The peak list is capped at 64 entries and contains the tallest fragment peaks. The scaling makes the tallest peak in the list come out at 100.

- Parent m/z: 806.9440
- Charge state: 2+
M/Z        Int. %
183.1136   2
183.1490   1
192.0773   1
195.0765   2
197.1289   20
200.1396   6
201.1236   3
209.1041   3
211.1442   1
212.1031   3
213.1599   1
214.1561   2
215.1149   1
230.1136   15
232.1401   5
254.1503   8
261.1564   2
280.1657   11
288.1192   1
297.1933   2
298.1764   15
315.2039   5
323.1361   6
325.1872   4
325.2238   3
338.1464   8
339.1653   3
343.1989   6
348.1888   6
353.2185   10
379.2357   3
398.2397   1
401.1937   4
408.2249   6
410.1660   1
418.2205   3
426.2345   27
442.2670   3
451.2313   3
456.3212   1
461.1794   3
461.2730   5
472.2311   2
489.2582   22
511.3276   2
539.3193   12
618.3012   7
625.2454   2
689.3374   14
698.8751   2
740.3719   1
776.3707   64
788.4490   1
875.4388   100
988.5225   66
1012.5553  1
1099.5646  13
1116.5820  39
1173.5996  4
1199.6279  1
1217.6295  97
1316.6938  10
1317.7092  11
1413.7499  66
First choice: AKPVTQIVSAEAWGR
ID confidence: confident, 99%
PTMs: none
Chemical formula: C72H117N21O21
Precursor mass error: +0.1 ppm
Observed mass: 1611.873 Da
Ions assigned:
232.1401 y2
418.2205 y3
489.2582 y4
618.3012 y5
689.3374 y6
776.3707 y7
875.4388 y8
988.5225 y9
1116.5820 y10
1217.6295 y11
1316.6938 y12
1413.7499 y13
200.1396 b2
297.1933 b3
215.1149 y2-NH3
401.1937 y3-NH3
472.2311 y4-NH3
1099.5646 y10-NH3
1199.6279 y11-H2O
183.1136 b2-NH3
280.1657 b3-NH3
379.2357 b4-NH3
197.1289 internal PV
201.1236 internal VT
212.1031 internal TQ-H2O
213.1599 internal IV
230.1136 internal TQ
288.1192 internal SAE
298.1764 internal PVT
325.1872 internal TQI-H2O
325.2238 internal KPV
343.1989 internal TQI
426.2345 internal PVTQ
442.2670 internal VTQI
539.3193 internal PVTQI

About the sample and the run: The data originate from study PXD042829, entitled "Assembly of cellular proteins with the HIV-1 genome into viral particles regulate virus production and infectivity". Source species: Homo sapiens. Sample conditions: strain: SupT1; material: whole-cell lysate; dataset: whole-cell proteome. Digestion enzyme: trypsin. Analysis was carried out on Q Exactive. These are deconvoluted peaks, so an ion of higher charge, the precursor included, can appear at its 1+ m/z.